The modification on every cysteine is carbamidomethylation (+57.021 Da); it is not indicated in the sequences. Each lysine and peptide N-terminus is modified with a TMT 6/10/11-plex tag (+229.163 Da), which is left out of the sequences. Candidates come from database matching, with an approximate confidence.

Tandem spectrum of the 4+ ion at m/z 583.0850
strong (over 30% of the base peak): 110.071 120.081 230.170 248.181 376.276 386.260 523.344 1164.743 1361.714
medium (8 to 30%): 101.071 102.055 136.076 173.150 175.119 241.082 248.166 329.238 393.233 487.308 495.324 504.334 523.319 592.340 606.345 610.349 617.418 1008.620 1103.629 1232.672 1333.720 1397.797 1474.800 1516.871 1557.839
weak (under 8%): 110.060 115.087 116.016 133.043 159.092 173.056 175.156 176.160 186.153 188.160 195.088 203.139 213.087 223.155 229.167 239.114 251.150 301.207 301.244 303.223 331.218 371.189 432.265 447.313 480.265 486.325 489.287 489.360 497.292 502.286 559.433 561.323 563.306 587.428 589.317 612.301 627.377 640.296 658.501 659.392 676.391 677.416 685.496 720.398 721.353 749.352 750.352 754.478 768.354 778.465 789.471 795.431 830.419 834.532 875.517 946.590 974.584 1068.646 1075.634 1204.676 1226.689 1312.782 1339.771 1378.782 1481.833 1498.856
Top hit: CKQVEEELTHLQK
How sure: 99%
Precursor mass error: +1.2 ppm
Matched intensity: 44%
Bond coverage: 10 of 12
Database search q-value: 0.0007
From protein: Isoform 2 of Tropomyosin alpha-4 chain (TPM4, P67936-2)
Position in protein: 36-48
Organism: Homo sapiens
Measured neutral mass: 2328.311 Da
Residues whose order the peaks leave open: C1-Q3
Fragment assignments:
376.276: y1
504.334: y2
617.418: y3
754.478: y4
1226.689: y8
875.517: b3
974.584: b4
1103.629: b5
1232.672: b6
1361.714: b7
1474.800: b8
486.325: y2-H2O
487.308: y2-NH3
1557.839: b9-H2O
946.590: a4
1075.634: a5
1204.676: a6
1333.720: a7
101.071: imm. Q
102.055: imm. E
110.071: imm. H
133.043: imm. C(cam)
230.170: intact tag

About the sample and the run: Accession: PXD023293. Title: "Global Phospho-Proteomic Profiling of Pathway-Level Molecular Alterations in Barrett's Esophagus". The sample was obtained from Homo sapiens. Proteolysis: trypsin. Analysis was carried out on Q Exactive HF-X. Multiply charged fragments may be listed at their singly charged m/z, since the data were charge-deconvoluted.